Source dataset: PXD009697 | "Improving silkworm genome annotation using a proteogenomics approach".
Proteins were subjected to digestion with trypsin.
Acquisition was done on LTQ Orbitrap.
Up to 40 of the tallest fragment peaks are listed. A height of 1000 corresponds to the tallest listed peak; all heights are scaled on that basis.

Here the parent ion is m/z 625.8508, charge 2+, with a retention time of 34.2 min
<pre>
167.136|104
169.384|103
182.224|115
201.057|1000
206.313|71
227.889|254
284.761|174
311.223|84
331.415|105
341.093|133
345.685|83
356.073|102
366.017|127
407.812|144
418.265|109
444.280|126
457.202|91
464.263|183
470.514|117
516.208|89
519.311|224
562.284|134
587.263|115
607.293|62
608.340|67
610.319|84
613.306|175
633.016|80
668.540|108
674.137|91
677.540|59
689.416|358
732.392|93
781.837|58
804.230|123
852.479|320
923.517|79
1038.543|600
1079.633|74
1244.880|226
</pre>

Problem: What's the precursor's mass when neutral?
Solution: Multiplying (m/z − 1.00728) by 2 gives a neutral mass of 1249.687 Da.

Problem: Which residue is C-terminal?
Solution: K, lysine.

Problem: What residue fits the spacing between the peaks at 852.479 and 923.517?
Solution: Measured gap 71.038 versus residue mass 71.037: a match to alanine (A).

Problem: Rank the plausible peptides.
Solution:
1) LVDAYAVTTGLK 0.99

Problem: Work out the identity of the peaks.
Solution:
y10 1038.54
y7 689.42
y8 852.48
y5 519.31
b5 562.28
y4 418.27
b7 732.39
y9 923.52

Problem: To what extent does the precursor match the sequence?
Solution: Since the calculated m/z is 625.8532, the error works out to -3.8 ppm.

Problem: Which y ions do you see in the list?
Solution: y4, y5, y7, y8, y9 and y10.